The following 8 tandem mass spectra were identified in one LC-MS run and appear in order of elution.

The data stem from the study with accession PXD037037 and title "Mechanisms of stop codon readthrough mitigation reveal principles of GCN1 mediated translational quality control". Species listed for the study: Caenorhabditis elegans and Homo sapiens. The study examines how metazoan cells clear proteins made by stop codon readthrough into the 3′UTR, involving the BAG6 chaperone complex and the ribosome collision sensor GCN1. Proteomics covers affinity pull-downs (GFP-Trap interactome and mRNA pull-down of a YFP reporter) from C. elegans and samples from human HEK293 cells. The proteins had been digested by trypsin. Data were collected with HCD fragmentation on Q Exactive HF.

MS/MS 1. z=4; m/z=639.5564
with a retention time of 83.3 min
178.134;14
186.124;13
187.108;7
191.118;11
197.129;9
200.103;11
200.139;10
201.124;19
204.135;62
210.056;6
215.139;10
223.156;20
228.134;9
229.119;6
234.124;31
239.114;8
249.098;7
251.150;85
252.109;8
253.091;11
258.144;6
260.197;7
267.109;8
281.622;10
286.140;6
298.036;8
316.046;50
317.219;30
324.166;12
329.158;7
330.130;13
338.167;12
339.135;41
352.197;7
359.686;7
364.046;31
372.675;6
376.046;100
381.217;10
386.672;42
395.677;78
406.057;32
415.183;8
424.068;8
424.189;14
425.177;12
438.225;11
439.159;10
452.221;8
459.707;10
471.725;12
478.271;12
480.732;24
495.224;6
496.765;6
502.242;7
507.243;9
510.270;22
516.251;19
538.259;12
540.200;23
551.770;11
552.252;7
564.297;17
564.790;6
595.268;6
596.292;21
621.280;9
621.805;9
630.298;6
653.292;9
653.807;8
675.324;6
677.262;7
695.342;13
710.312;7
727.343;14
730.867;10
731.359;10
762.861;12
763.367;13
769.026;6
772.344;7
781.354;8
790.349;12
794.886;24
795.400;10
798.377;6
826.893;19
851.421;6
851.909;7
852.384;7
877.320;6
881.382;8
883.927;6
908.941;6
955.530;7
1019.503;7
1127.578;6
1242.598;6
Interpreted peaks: [(204.135, "y2"), (317.219, "y3"), (510.270, "y9²⁺"), (596.292, "y11²⁺"), (653.807, "y12²⁺"), (727.343, "y13²⁺"), (762.861, "y14²⁺"), (798.377, "y15²⁺"), (826.893, "y16²⁺"), (769.026, "y22³⁺"), (251.150, "b2"), (352.197, "b3"), (538.259, "b5"), (675.324, "b6"), (338.167, "b6²⁺"), (790.349, "b7"), (395.677, "b7²⁺"), (452.221, "b8²⁺"), (480.732, "b9²⁺"), (516.251, "b10²⁺"), (551.770, "b11²⁺"), (186.124, "y2-H2O"), (187.108, "y2-NH3"), (955.530, "y9-CH4SO"), (478.271, "y9-CH4SO²⁺"), (1127.578, "y11-CH4SO"), (564.297, "y11-CH4SO²⁺"), (621.805, "y12-CH4SO²⁺"), (695.342, "y13-CH4SO²⁺"), (730.867, "y14-CH4SO²⁺"), (794.886, "y16-CH4SO²⁺"), (329.158, "b6-H2O²⁺"), (772.344, "b7-H2O"), (386.672, "b7-H2O²⁺"), (471.725, "b9-H2O²⁺"), (507.243, "b10-H2O²⁺"), (223.156, "a2"), (200.103, "internal GAA"), (286.140, "internal DLG"), (425.177, "internal HTGE"), (439.159, "internal GEHD"), (495.224, "internal EHDL"), (763.367, "y14²⁺ iso1")]
Top candidate: LHTGEHDLGAAFDGDGDRNM[Oxidation]ILGK
Estimated confidence: 99%
Calculated mass: 2554.1870 Da
Residues the ladder does not order: L1-H2, G4-E5, G14-D15, G16-I21, G23-K24

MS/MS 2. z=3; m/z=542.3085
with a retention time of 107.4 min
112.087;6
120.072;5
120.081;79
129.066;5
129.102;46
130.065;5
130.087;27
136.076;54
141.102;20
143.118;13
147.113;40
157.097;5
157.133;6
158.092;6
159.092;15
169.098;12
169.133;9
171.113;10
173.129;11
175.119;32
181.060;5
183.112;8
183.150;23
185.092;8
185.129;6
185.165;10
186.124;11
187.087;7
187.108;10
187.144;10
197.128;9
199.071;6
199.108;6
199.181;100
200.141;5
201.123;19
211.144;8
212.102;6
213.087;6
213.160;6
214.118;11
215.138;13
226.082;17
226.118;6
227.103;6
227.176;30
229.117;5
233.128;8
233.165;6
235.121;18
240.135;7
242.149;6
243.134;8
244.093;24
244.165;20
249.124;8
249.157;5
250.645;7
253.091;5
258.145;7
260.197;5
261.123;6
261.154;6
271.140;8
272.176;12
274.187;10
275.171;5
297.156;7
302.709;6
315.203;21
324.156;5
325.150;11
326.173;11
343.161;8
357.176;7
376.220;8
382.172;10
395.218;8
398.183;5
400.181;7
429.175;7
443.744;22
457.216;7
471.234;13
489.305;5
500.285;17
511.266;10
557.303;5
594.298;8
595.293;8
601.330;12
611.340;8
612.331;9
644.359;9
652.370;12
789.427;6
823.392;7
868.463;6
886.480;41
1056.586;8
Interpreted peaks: [(147.113, "y1"), (275.171, "y2"), (376.220, "y3"), (489.305, "y4"), (652.370, "y5"), (789.427, "y6"), (395.218, "y6²⁺"), (886.480, "y7"), (443.744, "y7²⁺"), (500.285, "y8²⁺"), (1056.586, "y9"), (227.176, "b2"), (129.102, "y1-H2O"), (130.087, "y1-NH3"), (258.145, "y2-NH3"), (868.463, "y7-H2O"), (199.181, "a2"), (271.140, "internal NVG"), (325.150, "internal ENV-H2O"), (343.161, "internal ENV"), (357.176, "internal IEN"), (398.183, "internal PHY"), (400.181, "internal ENVG"), (511.266, "internal IPHY"), (136.076, "immonium Y")]
Top candidate: LIENVGIPHYLTQK
Estimated confidence: 99%
Calculated mass: 1623.8984 Da
Residues the ladder does not order: E3-V5

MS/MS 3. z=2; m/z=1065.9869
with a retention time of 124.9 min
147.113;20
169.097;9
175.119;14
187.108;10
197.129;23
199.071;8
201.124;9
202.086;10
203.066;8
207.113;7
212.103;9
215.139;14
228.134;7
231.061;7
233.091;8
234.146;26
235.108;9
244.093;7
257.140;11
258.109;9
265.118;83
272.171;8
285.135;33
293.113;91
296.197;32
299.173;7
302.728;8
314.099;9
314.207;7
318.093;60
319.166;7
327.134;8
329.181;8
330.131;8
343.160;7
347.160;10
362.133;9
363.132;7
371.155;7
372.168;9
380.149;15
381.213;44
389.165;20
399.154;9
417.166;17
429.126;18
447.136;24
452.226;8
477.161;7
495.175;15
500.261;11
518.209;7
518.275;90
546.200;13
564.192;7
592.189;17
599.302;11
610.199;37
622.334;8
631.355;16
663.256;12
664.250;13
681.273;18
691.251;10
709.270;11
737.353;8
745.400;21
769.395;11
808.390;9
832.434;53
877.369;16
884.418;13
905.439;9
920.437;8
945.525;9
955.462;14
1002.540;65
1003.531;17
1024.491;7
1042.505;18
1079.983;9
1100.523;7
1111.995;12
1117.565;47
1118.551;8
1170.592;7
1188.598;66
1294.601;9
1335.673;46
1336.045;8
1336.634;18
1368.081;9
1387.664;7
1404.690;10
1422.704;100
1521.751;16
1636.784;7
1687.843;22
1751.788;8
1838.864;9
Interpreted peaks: [(147.113, "y1"), (234.146, "y2"), (381.213, "y3"), (518.275, "y4"), (631.355, "y5"), (745.400, "y6"), (832.434, "y7"), (945.525, "y8"), (1002.540, "y9"), (1117.565, "y10"), (1188.598, "y11"), (1335.673, "y12"), (1422.704, "y13"), (1521.751, "y14"), (1636.784, "y15"), (1838.864, "y17"), (293.113, "b2"), (380.149, "b3"), (495.175, "b4"), (610.199, "b5"), (709.270, "b6"), (500.261, "y4-H2O"), (1100.523, "y10-NH3"), (1170.592, "y11-H2O"), (1404.690, "y13-H2O"), (362.133, "b3-H2O"), (477.161, "b4-H2O"), (592.189, "b5-H2O"), (691.251, "b6-H2O"), (265.118, "a2"), (681.273, "a6"), (169.097, "internal VS-H2O"), (187.108, "internal VS"), (201.124, "internal IS"), (203.066, "internal SD"), (207.113, "internal SF-CO"), (228.134, "internal NI"), (231.061, "internal DD"), (235.108, "internal SF"), (244.093, "internal ADG"), (257.140, "internal HF-CO"), (285.135, "internal HF"), (318.093, "internal SDD"), (330.131, "internal DDV"), (372.168, "internal HFS"), (417.166, "internal SDDV"), (447.136, "internal ESDD"), (452.226, "internal SNIH")]
Top candidate: YESDDVSFADGISNIHFSK
Estimated confidence: 99%
Calculated mass: 2129.9542 Da
Residues the ladder does not order: Y1-E2

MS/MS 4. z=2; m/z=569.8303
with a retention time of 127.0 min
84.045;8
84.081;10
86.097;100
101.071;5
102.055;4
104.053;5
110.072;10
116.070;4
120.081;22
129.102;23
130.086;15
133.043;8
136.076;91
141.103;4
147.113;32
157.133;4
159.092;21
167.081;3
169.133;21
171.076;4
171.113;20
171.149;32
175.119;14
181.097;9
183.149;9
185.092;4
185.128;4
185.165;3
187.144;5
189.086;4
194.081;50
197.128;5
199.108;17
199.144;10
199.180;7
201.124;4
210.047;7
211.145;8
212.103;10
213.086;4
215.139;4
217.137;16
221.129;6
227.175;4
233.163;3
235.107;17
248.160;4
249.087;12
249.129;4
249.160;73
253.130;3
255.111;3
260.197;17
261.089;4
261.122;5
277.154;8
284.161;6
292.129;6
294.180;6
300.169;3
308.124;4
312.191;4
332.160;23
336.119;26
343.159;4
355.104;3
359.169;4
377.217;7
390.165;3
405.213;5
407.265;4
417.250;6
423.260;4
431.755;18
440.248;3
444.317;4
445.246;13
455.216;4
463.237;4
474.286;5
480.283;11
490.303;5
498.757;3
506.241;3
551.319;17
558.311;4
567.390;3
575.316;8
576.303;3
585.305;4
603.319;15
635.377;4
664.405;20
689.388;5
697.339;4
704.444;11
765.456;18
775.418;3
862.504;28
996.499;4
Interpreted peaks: [(147.113, "y1"), (260.197, "y2"), (423.260, "y3"), (480.283, "y4"), (551.319, "y5"), (664.405, "y6"), (765.456, "y7"), (862.504, "y8"), (431.755, "y8²⁺"), (277.154, "b2"), (129.102, "y1-H2O"), (130.086, "y1-NH3"), (249.160, "a2"), (292.129, "internal AGY"), (294.180, "internal IPT-H2O"), (312.191, "internal IPT"), (405.213, "internal LAGY"), (440.248, "internal PTLAG"), (84.081, "immonium K-NH3"), (86.097, "immonium L/I"), (136.076, "immonium Y")]
Top candidate: YIPTLAGYLK
Estimated confidence: 99%
Calculated mass: 1137.6434 Da
Residues the ladder does not order: Y1-I2

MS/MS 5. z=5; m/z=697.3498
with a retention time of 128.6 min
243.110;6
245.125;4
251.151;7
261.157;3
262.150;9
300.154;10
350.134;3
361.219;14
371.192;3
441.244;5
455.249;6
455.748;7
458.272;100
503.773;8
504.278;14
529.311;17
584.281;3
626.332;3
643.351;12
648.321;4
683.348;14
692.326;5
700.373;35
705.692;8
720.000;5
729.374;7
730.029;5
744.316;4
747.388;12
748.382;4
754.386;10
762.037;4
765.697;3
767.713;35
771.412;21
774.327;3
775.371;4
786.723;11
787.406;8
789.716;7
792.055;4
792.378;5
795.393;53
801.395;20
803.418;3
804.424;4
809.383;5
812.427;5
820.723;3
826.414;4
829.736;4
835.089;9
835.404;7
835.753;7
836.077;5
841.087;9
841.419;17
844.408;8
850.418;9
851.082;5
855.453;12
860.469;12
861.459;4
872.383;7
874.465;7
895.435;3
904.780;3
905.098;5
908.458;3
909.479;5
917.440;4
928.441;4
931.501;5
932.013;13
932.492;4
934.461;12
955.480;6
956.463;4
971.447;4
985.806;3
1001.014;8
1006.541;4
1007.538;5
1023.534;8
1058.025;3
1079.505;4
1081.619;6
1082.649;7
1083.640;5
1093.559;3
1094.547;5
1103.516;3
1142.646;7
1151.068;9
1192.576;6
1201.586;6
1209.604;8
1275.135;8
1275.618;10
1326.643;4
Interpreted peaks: [(262.150, "y2"), (361.219, "y3"), (458.272, "y4"), (529.311, "y5"), (643.351, "y6"), (700.373, "y7"), (771.412, "y8"), (934.461, "y9"), (955.480, "b8"), (1326.643, "b11"), (855.453, "b14²⁺"), (932.492, "b16²⁺"), (1001.014, "b17²⁺"), (1058.025, "b18²⁺"), (705.692, "b18³⁺"), (1093.559, "b19²⁺"), (729.374, "b19³⁺"), (1151.068, "b20²⁺"), (767.713, "b20³⁺"), (1201.586, "b21²⁺"), (801.395, "b21³⁺"), (1275.135, "b22²⁺"), (850.418, "b22³⁺"), (904.780, "b23³⁺"), (928.441, "b24³⁺"), (1103.516, "b30³⁺"), (245.125, "y2-NH3"), (441.244, "y4-NH3"), (626.332, "y6-NH3"), (683.348, "y7-NH3"), (754.386, "y8-NH3"), (917.440, "y9-NH3"), (956.463, "y18-H2O²⁺"), (1192.576, "b21-H2O²⁺"), (243.110, "internal AGN")]
Top candidate: LLEDVRNDLEELNRPGHNADTFYAGNAPVSR
Estimated confidence: 99%
Calculated mass: 3481.6975 Da
Residues the ladder does not order: L1-D8, L9-E11, L12-R14, P15-G16

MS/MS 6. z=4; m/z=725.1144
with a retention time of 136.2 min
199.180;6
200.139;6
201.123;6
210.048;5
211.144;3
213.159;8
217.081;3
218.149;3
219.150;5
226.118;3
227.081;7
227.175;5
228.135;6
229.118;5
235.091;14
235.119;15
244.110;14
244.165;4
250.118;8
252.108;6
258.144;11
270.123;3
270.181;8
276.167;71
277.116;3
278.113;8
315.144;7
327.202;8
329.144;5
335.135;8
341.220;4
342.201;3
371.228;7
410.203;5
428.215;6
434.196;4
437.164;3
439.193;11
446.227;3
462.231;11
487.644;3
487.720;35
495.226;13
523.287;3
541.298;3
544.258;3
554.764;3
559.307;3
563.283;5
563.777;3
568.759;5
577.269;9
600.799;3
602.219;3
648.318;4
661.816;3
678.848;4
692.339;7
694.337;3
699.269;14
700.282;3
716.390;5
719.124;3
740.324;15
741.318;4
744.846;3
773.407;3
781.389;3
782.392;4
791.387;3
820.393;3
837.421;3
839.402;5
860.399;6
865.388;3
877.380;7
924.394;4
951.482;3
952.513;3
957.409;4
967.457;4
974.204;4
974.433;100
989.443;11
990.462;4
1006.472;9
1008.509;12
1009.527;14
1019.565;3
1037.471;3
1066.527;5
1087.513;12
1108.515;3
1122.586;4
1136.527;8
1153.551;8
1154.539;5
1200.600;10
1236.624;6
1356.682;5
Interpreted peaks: [(276.167, "y2"), (462.231, "y4"), (740.324, "y6"), (877.380, "y7"), (439.193, "y7²⁺"), (974.433, "y8"), (487.720, "y8²⁺"), (1087.513, "y9"), (544.258, "y9²⁺"), (1200.600, "y10"), (600.799, "y10²⁺"), (1356.682, "y12"), (678.848, "y12²⁺"), (244.110, "b2"), (315.144, "b3"), (648.318, "b6"), (1006.472, "b9"), (1153.551, "b10"), (957.409, "y8-NH3"), (1066.527, "y19-NH3²⁺"), (860.399, "b8-NH3"), (989.443, "b9-NH3"), (495.226, "b9-NH3²⁺"), (1136.527, "b10-NH3"), (568.759, "b10-NH3²⁺"), (661.816, "b12-NH3²⁺"), (199.180, "internal LI-CO"), (211.144, "internal IP"), (213.159, "internal VL"), (217.081, "internal DT"), (226.118, "internal GAP"), (227.175, "internal LI"), (235.119, "internal PH"), (258.144, "internal TGV"), (270.181, "internal GVL"), (277.116, "internal EF"), (371.228, "internal TGVL"), (692.339, "internal PVHTQE"), (699.269, "internal PHYDAD")]
Top candidate: WGAPVHTQEFVSTTGVLIPHYDADTR
Estimated confidence: 99%
Calculated mass: 2896.4144 Da
Residues the ladder does not order: W1-G2, P4-H6, T7-E9, V11-T14, G15-V16, Y21-D22, A23-D24, T25-R26

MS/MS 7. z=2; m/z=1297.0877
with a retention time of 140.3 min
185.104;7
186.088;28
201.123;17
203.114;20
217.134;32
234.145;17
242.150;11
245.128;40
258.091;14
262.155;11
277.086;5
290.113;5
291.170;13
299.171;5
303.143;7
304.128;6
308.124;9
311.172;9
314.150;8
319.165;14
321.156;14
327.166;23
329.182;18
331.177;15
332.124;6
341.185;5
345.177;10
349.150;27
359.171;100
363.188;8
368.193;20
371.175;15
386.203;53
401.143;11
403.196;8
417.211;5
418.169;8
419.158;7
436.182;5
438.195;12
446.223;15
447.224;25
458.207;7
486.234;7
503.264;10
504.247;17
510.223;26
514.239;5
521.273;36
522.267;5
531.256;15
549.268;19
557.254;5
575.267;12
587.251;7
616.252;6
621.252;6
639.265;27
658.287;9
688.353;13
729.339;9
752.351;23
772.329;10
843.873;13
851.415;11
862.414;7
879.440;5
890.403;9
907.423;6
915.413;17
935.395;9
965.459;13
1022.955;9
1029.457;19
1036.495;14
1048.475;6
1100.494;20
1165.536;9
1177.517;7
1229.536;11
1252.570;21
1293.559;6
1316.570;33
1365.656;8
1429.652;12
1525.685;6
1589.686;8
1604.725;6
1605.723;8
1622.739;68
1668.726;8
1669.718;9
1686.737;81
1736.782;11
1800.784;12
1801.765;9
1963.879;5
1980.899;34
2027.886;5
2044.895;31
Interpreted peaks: [(234.145, "y2"), (363.188, "y3"), (510.223, "y4"), (639.265, "y5"), (752.351, "y6"), (915.413, "y7"), (1029.457, "y8"), (1100.494, "y9"), (1229.536, "y10"), (1316.570, "y11"), (1429.652, "y12"), (1589.686, "y13"), (1686.737, "y14"), (843.873, "y14²⁺"), (1800.784, "y15"), (2044.895, "y17"), (1022.955, "y17²⁺"), (201.123, "b2"), (329.182, "b3"), (386.203, "b4"), (549.268, "b5"), (345.177, "y3-H2O"), (446.223, "y4-CH4SO"), (575.267, "y5-CH4SO"), (621.252, "y5-H2O"), (688.353, "y6-CH4SO"), (851.415, "y7-CH4SO"), (965.459, "y8-CH4SO"), (1036.495, "y9-CH4SO"), (1165.536, "y10-CH4SO"), (1252.570, "y11-CH4SO"), (1365.656, "y12-CH4SO"), (1525.685, "y13-CH4SO"), (1622.739, "y14-CH4SO"), (1668.726, "y14-H2O"), (1669.718, "y14-NH3"), (1736.782, "y15-CH4SO"), (1980.899, "y17-CH4SO"), (2027.886, "y17-NH3"), (311.172, "b3-H2O"), (368.193, "b4-H2O"), (531.256, "b5-H2O"), (890.403, "b8-NH3"), (521.273, "a5"), (299.171, "internal LQG"), (349.150, "internal QGY"), (359.171, "internal PFN"), (371.175, "internal PC[Carbamidomethyl]L"), (458.207, "internal PC[Carbamidomethyl]LS"), (587.251, "internal PC[Carbamidomethyl]LSE"), (616.252, "internal PFNPC[Carbamidomethyl]"), (658.287, "internal PC[Carbamidomethyl]LSEA"), (729.339, "internal PFNPC[Carbamidomethyl]L")]
Top candidate: SLQGYPFNPC[Carbamidomethyl]LSEANYLEM[Oxidation]ESK
Estimated confidence: 99%
Calculated mass: 2592.1512 Da
Residues the ladder does not order: S1-L2, P6-F7, S21-K22

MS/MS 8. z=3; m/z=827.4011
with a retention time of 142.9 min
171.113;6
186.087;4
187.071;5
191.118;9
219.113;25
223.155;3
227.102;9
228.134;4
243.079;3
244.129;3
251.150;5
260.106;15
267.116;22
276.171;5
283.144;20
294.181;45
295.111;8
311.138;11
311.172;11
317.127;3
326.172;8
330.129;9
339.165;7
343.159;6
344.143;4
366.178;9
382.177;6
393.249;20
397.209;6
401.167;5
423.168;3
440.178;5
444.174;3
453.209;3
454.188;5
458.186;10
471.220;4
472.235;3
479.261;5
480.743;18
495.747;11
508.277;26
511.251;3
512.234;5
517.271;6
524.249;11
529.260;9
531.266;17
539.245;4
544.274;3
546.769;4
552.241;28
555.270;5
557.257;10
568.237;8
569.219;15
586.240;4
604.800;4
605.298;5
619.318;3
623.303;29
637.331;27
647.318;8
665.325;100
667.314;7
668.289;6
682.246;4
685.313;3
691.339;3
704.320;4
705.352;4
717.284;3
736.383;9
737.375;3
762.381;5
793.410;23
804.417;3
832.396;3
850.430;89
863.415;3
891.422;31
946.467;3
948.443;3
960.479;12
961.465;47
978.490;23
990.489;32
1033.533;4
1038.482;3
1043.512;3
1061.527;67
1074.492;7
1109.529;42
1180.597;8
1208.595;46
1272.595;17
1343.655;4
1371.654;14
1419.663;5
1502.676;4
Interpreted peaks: [(294.181, "y2"), (393.249, "y3"), (508.277, "y4"), (623.303, "y5"), (736.383, "y6"), (793.410, "y7"), (397.209, "y7²⁺"), (850.430, "y8"), (978.490, "y9"), (1109.529, "y10"), (555.270, "y10²⁺"), (1272.595, "y11"), (1419.663, "y12"), (187.071, "b2"), (552.241, "b5"), (665.325, "b6"), (762.381, "b7"), (891.422, "b8"), (990.489, "b9"), (495.747, "b9²⁺"), (1061.527, "b10"), (531.266, "b10²⁺"), (1208.595, "b11"), (604.800, "b11²⁺"), (1371.654, "b12"), (276.171, "y2-H2O"), (605.298, "y5-H2O"), (960.479, "y9-H2O"), (961.465, "y9-NH3"), (480.743, "y9-H2O²⁺"), (647.318, "b6-H2O"), (1043.512, "b10-H2O"), (524.249, "a5"), (637.331, "a6"), (1033.533, "a10"), (1180.597, "a11"), (1343.655, "a12"), (171.113, "internal VA"), (186.087, "internal QG"), (191.118, "internal AF-CO"), (219.113, "internal AF"), (223.155, "internal HL-CO"), (227.102, "internal PE"), (228.134, "internal GGI"), (251.150, "internal HL"), (260.106, "internal MQ"), (267.116, "internal YM-CO"), (283.144, "internal FY-CO"), (295.111, "internal YM"), (311.138, "internal FY"), (317.127, "internal MQG"), (326.172, "internal PEV"), (330.129, "internal DDV"), (343.159, "internal GGID"), (344.143, "internal IDD"), (366.178, "internal LDH"), (382.177, "internal AFY"), (401.167, "internal GIDD"), (423.168, "internal YMQ"), (479.261, "internal LDHL"), (544.274, "internal PEVAF")]
Top candidate: GELDHLPEVAFYMQGGIDDVFK
Estimated confidence: 99%
Calculated mass: 2479.1730 Da
Residues the ladder does not order: G1-E2, L3-H5, F21-K22